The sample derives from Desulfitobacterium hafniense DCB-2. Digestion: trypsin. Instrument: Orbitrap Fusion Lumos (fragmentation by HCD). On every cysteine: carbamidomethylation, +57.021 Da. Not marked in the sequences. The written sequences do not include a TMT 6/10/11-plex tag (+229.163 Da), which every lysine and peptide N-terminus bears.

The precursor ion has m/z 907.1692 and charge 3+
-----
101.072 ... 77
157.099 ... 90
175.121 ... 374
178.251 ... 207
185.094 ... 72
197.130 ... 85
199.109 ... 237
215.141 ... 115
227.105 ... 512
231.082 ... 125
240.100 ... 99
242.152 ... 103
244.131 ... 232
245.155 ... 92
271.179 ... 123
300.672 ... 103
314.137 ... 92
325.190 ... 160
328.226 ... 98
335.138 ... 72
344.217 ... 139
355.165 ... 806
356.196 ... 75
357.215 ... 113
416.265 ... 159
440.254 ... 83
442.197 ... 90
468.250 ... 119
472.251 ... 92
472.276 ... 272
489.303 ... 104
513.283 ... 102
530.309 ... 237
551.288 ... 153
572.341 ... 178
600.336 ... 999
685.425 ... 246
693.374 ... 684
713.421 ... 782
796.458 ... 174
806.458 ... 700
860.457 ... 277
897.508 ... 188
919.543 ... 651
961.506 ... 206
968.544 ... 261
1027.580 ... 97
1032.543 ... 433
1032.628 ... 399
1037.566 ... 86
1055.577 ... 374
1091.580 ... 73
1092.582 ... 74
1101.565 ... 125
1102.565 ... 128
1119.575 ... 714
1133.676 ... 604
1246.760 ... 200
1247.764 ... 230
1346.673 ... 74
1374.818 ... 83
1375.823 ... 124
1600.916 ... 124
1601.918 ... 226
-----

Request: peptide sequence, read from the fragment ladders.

Precursor m/z 907.1692, charge 3+, neutral mass 2718.486 Da.

y series, reading in from the C-terminus, initial value water plus a proton (19.018):
y1 175.121: +156.103 = R
y(n) 416.265: +241.144 = a gap that may be L/I + Q (this step gives no order)
y(n) 530.309: +114.044 = N
y(n) 693.374: +163.065 = Y
y(n) 806.458: +113.084 = L/I
y(n) 919.543: +113.085 = L/I
y(n) 1032.628: +113.085 = L/I
y(n) 1133.676: +101.048 = T
y(n) 1246.760: +113.084 = L/I
y(n) 1374.818: +128.058 = Q
y(n) 1600.916: +226.098 = a gap that may be E + P (this step gives no order)
Spacing between the final y ion and MH+: 1118.58 = a gap of unknown composition

b series, read from the N-terminus, beginning at a proton (1.007):
b1 344.217: +343.210 = N with the terminal +229.16
b2 472.276: +128.059 = Q
b3 600.336: +128.060 = Q
b4 713.421: +113.085 = L/I
b5 860.457: +147.036 = M(+15.99)
b6 961.506: +101.049 = T
b7 1032.543: +71.037 = A
b8 1119.575: +87.032 = S

So far the sequence reads NQQLM[Oxidation]TAS<gap 226.098>QLTLLLYN<gap 241.144>R, with masses in place of the unread parts. I and L are not distinguished.

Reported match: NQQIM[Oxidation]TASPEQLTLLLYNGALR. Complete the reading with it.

Gap 226.098 -> PE (226.095)
Gap 241.144 -> GAL (241.143)
Calculated mass 2718.458 Da; observed 2718.486 Da.

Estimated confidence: 99%
Assigned peaks: Q immonium at 101.07; internal-SP-CO at 157.10; y_1 at 175.12; internal-SP at 185.09; internal-LT-H2O at 197.13; internal-PE-CO at 199.11; internal-LT at 215.14; internal-PE at 227.11; internal-QI at 242.15; y_2-NH3 at 271.18; internal-SPE at 314.14; internal-LTL at 328.23; internal-YNG at 335.14; b_1 at 344.22; internal-PEQ at 355.17; internal-NGAL at 356.20; y_4 at 416.27; internal-SPEQ at 442.20; internal-PEQL at 468.25; b_2 at 472.28; y_5-NH3 at 513.28; y_5 at 530.31; a_3 at 572.34; b_3 at 600.34; a_4 at 685.43; y_6 at 693.37; b_4 at 713.42; b_5-CH4SO at 796.46; y_7 at 806.46; b_5 at 860.46; b_6-CH4SO at 897.51; y_8 at 919.54; b_6 at 961.51; b_7-CH4SO at 968.54; b_7 at 1032.54; y_9 at 1032.63; b_8-CH4SO at 1055.58; a_8 at 1091.58; a_8 13C at 1092.58; b_8-H2O at 1101.57; b_8-H2O 13C at 1102.57; b_8 at 1119.58; y_10 at 1133.68; y_11 at 1246.76; y_11 13C at 1247.76; y_12 at 1374.82; y_12 13C at 1375.82; y_14 at 1600.92; y_14 13C at 1601.92